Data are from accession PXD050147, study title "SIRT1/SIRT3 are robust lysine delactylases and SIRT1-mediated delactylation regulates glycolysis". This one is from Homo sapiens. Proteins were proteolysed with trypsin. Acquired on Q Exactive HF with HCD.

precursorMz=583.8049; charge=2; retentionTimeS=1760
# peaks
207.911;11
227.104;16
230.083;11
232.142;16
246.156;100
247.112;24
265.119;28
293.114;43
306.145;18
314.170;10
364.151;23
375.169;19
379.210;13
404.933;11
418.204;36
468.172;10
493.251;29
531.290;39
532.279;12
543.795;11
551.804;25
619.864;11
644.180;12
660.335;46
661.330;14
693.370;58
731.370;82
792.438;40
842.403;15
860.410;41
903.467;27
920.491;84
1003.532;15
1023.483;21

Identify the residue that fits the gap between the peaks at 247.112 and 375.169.
A gap of 128.057 fits glutamine (Q), residue mass 128.059.

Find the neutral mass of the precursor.
Neutral mass = 2 × (m/z − 1.00728) = 1165.595 Da.

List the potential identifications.
VM(ox)QVK(lac)NFGR
Reliability: 90%
Other possibilities: none

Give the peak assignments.
232.142: y2, 379.210: y3, 493.251: y4, 693.370: y5, 792.438: y6, 920.491: y7, 247.112: b2, 375.169: b3, 903.467: y7-NH3, 1003.532: y8-CH4SO, 551.804: parent-CH4SO++

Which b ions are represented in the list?
b2 and b3.